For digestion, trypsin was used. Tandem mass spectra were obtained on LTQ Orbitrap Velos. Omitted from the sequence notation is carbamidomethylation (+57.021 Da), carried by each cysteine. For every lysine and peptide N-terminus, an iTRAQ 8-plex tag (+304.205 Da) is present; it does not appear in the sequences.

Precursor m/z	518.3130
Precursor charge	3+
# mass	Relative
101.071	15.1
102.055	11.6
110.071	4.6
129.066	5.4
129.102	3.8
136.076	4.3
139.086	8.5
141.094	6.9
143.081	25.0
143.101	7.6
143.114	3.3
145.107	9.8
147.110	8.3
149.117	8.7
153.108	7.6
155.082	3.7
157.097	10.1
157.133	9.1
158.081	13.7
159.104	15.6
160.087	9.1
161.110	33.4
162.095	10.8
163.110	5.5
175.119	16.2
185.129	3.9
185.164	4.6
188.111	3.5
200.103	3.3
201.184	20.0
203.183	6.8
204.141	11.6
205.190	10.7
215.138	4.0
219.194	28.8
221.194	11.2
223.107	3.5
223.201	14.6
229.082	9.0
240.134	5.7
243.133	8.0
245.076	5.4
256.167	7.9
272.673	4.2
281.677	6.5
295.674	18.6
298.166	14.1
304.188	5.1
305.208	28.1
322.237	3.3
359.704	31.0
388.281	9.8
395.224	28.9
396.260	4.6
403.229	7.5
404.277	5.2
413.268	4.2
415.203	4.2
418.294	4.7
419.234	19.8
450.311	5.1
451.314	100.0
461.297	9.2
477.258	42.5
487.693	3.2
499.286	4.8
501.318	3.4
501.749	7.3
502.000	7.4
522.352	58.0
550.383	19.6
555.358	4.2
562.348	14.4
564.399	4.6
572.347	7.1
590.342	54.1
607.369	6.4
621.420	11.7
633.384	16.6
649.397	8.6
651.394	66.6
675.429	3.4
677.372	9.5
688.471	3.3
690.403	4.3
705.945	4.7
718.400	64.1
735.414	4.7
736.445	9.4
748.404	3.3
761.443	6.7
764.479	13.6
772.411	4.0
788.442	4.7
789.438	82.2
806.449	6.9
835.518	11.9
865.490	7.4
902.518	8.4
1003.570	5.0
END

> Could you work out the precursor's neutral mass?
It comes to 1551.917 Da, via (m/z − 1.00728) × 3.

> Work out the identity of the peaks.
451.31 is y1, 522.35 is y2, 651.39 is y3, 764.48 is y4, 835.52 is y5, 477.26 is b2, 590.34 is b3, 718.40 is b4, 789.44 is b5, 902.52 is b6, 633.38 is y3-H2O, 772.41 is b5-NH3, 562.35 is a3, 690.40 is a4, 761.44 is a5, 157.13 is internal AI-CO, 185.13 is internal AI, 200.10 is internal QA, 215.14 is internal IE-CO, 243.13 is internal IE, 101.07 is imm(Q), 102.06 is imm(E)

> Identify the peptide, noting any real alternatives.
DGLQAIEAK
How sure: 99%